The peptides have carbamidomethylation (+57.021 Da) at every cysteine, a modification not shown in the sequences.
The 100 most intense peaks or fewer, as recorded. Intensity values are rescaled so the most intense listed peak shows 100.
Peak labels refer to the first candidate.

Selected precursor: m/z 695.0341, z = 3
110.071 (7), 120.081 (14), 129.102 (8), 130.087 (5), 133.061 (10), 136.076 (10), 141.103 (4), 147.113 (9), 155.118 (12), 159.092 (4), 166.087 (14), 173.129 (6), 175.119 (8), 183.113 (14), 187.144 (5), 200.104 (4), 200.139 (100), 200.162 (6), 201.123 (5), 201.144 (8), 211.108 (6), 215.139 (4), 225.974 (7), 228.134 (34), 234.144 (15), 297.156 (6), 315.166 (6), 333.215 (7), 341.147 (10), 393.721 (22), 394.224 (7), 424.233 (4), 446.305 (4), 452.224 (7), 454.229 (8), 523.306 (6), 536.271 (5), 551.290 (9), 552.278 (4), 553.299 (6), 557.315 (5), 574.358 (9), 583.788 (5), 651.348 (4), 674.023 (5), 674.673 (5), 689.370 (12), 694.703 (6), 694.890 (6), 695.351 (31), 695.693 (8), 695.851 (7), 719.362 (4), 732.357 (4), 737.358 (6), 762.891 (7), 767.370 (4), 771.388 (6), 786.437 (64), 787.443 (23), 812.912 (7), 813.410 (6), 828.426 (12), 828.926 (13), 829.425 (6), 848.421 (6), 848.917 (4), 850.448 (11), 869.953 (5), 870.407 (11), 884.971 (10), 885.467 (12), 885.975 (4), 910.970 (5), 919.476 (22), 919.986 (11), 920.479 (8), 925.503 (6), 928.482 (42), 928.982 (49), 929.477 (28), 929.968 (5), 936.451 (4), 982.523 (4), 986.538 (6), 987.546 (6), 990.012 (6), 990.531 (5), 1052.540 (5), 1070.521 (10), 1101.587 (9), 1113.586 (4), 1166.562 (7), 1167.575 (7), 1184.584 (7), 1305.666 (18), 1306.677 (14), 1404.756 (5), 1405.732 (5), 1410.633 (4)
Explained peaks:
- 147.113: y1
- 234.144: y2
- 333.215: y3
- 446.305: y4
- 574.358: y5
- 689.370: y6
- 786.437: y7
- 393.721: y7 2+
- 986.538: y9
- 1101.587: y10
- 551.290: y10 2+
- 1305.666: y12
- 1404.756: y13
- 771.388: y14 2+
- 828.426: y16 2+
- 884.971: y17 2+
- 928.482: y18 2+
- 228.134: b2
- 315.166: b3
- 982.523: b10
- 1184.584: b12
- 129.102: y1-H2O
- 130.087: y1-NH3
- 215.139: y4-NH3 2+
- 762.891: y14-NH3 2+
- 919.476: y18-H2O 2+
- 211.108: b2-NH3
- 297.156: b3-H2O
- 1166.562: b12-H2O
- 583.788: b12-H2O 2+
- 200.139: a2
- 173.129: internal LS-CO
- 183.113: internal LS-H2O
- 201.123: internal LS
- 341.147: internal PDQ
- 454.229: internal LPDQ
- 553.299: internal PDQLV
- 110.071: H immonium
- 120.081: F immonium
- 201.144: a2 iso1
- 394.224: y7 2+ iso1
- 787.443: y7 iso1
- 828.926: y16 2+ iso1
- 829.425: y16 2+ iso2
- 885.467: y17 2+ iso1
- 885.975: y17 2+ iso2
- 928.982: y18 2+ iso1
- 929.477: y18 2+ iso2
- 987.546: y9 iso1
- 1167.575: b12-H2O iso1
- 1306.677: y12 iso1
ID: NLSLGGHVGFDSLPDQLVSK - 0.99
Modified residues: none | Chemical formula: C92H147N25O30 | Error: +2.8 ppm | Explained intensity: 69% | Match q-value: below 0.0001 | Observed mass: 2082.080 Da

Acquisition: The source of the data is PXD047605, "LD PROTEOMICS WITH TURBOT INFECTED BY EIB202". The sample was taken from Scophthalmus maximus. Recorded for this sample: material: liver lipid droplets; time: 48 hours post-injection; treatment: PBS injection (control). Digest: trypsin. For these measurements the instrument was Q Exactive HF and fragmentation was done by HCD.